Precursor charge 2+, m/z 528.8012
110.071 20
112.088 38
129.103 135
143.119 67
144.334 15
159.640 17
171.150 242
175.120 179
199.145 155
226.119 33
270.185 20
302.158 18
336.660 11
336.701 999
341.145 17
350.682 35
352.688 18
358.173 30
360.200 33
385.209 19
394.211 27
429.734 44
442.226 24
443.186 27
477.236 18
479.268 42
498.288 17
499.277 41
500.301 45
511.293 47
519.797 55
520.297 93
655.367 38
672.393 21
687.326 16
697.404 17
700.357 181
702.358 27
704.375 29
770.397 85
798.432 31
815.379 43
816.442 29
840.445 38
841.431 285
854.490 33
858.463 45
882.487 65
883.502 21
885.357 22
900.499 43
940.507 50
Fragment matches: y1 +R (175.120), y3 +GQ (360.200), y6 +GVR (672.393), y6++ (336.701), y7++ +D (394.211), y8 +A (858.463), y8++ (429.734), y9++ +V (479.268), b2 +VV (199.145), b3 +A (270.185), b4 +D (385.209), b5 +G (442.226), b7 +VR (697.404), b9 +GQ (882.487), y4-NH3 (499.277), y6-NH3 (655.367), y7-NH3 (770.397), y8-H2O (840.445), y8-NH3 (841.431), y9-NH3 (940.507), a2 (171.150), a9 (854.490), precursor-H2O++ (519.797), precursor-NH3++ (520.297), imm(R-NH3) (112.088)
Plausible peptides:
* VVADGVRGQR (high, 99%)
Modified residues: none
Monoisotopic mass: 1055.5836 Da
Precursor mass error: +4.0 ppm
Bond coverage: 7 of 9
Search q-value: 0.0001
Protein match: Protein involved in formate dehydrogenase formation (DEACI_2863, A0A8S0X642)
Protein positions: 11-20
Species: Acididesulfobacillus acetoxydans
Order not fixed by the main ion series: V6-R7, G8-Q9

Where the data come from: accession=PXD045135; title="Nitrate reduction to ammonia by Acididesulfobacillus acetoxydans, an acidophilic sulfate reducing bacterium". The sample was prepared from Acididesulfobacillus acetoxydans. The sample: strain: DSM 29876; material: cells; medium: anoxic basal medium with glycerol and yeast extract; time: mid-exponential phase; treatment: sulfate as electron acceptor (20 mM sulfate). Cleaved with trypsin. Measured on Orbitrap Exploris 480 (HCD).